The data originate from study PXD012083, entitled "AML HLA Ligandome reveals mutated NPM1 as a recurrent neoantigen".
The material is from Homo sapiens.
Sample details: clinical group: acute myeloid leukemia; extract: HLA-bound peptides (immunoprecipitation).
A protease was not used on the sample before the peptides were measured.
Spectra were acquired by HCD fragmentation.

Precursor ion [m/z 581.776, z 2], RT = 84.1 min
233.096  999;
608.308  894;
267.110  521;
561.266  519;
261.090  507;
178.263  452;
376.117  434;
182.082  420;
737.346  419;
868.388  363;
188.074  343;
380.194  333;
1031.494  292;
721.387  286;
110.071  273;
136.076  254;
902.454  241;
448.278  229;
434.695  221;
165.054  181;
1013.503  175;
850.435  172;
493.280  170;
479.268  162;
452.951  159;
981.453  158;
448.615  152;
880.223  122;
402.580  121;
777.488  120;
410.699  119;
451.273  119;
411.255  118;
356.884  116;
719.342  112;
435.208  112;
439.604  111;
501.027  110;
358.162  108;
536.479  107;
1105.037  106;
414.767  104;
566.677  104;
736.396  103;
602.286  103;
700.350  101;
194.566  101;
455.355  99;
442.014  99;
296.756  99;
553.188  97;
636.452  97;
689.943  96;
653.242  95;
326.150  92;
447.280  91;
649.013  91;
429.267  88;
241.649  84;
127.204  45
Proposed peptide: MEDLIHEIY
Estimated probability: 99%
Other possibilities: none close
Modified residues: none; Elemental formula: C52H79N11O17S; Monoisotopic mass: 1161.5376 Da; Explained intensity: 42%; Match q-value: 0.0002; Protein match: Large ribosomal subunit protein uL30 (RPL7, P18124); Residues: 187-195; Residues the ladder does not order: H6-E7
Interpreted peaks: y1 = 182.08 | y4 = 561.27 | y7 = 902.45 | y8 = 1031.49 | b2 = 261.09 | b3 = 376.12 | b5 = 602.29 | b7 = 868.39 | b7^2 = 434.70 | b8 = 981.45 | y8-H2O = 1013.50 | a2 = 233.10 | internal EDL = 358.16 | internal IHE = 380.19 | Imm-H = 110.07 | Imm-Y = 136.08